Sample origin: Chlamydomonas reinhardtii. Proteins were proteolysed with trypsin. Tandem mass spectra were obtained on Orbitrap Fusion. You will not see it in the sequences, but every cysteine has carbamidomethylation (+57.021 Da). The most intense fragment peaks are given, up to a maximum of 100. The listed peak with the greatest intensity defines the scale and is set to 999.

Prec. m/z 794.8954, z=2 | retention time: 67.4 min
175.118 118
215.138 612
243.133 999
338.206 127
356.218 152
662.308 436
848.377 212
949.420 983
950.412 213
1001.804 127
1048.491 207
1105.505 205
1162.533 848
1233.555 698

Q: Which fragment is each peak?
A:
175.12	y(1)
662.31	y(6)
848.38	y(8)
949.42	y(9)
1048.49	y(10)
1105.51	y(11)
1162.53	y(12)
1233.56	y(13)
243.13	b(2)
356.22	b(3)
338.21	b(3)-18
215.14	a(2)

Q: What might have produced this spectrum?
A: ELLAGGVTADSEEAAR [99%]

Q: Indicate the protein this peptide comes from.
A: protein-serine/threonine phosphatase (CHLRE_06g280500v5, A0A2K3DPP9), residues 212 to 227.